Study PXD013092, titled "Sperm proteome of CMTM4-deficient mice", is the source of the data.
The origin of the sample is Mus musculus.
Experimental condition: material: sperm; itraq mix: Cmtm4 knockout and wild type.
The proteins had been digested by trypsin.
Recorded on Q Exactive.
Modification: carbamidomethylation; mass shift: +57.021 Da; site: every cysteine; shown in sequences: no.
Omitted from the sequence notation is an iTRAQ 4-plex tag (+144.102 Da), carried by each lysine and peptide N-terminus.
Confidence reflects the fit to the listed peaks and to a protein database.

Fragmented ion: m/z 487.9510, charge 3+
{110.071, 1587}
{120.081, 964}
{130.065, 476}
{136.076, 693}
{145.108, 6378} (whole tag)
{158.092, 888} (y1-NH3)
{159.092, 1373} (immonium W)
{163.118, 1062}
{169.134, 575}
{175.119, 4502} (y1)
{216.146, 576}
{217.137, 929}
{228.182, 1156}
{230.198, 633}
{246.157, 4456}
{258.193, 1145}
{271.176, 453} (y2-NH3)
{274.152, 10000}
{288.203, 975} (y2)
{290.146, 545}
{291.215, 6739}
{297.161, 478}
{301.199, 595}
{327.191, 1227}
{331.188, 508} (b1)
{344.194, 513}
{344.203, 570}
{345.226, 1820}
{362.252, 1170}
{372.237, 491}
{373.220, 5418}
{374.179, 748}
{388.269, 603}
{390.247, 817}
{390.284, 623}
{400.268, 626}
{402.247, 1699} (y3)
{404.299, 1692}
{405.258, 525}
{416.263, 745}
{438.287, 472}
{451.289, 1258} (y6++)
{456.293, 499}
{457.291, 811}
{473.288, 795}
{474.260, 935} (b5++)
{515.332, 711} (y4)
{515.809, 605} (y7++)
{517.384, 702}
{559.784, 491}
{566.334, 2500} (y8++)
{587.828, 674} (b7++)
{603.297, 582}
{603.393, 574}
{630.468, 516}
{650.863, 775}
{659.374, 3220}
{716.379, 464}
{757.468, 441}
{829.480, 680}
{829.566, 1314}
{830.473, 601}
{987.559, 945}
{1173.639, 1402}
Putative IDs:
1) WTENKLNLR	confident
Molecular formula: C60[13C]6H108N18[15N]2O17
Mass error: -2.2 ppm
Matched intensity: 26%
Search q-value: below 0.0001
Protein: Flavin-containing monooxygenase (Gm4846, B2RWH8)
Location: 256-264
Taxon: Mus musculus
Neutral mass: 1460.831 Da
Order not shown by the fragments: N4-K5